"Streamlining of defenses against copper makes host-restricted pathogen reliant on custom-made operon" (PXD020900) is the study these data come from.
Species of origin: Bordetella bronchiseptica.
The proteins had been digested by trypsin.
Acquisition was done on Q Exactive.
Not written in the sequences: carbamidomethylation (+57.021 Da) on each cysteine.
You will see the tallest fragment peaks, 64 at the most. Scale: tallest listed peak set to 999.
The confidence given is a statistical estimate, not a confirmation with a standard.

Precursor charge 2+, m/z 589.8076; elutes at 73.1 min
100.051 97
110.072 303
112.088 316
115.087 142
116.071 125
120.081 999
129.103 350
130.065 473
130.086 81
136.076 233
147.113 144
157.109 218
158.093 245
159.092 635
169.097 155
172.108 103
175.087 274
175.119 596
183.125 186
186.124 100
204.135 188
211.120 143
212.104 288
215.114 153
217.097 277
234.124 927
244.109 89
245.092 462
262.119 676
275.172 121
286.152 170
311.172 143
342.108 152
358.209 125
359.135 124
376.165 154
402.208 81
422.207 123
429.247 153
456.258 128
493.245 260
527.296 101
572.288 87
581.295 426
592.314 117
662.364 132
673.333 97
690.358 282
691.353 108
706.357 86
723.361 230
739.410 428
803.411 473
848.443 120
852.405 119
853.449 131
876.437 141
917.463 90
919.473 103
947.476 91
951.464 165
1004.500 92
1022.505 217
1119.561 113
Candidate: RAVEAYWAGR
Confidence: 99%
Other contenders: none
Mods: none | Chemical formula: C53H79N17O14 | Calculated mass: 1177.5992 Da | Bond coverage: 9 of 9 | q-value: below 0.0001 | From protein: 5-methyltetrahydropteroyltriglutamate--homocysteine methyltransferase (metE, Q7WKM7) | Neutral mass: 1177.601 Da | Residues the ladder does not order: none
Fragment annotation:
112.09: immonium R-NH3
136.08: immonium Y
157.11: y1-H2O
158.09: y1-NH3
159.09: immonium W
175.12: y1
211.12: b2-NH3
215.11: y2-NH3
286.15: y3-NH3
456.26: b4
527.30: b5
581.30: parent-NH3++
662.36: a6
673.33: b6-NH3
690.36: b6
723.36: y6
848.44: a7
852.41: y7
876.44: b7
947.48: b8
951.46: y8
1004.50: b9
1022.51: y9
Looks chimeric with: NFNPNVAM[+15.9949]AGK, 2+, precursor 589.78. Ions: y1 147.11, y2 204.14, b2 262.12, y3 275.17, b3 376.17, y4 422.21, y5 493.25, y6 592.31, y7 706.36, y8 803.41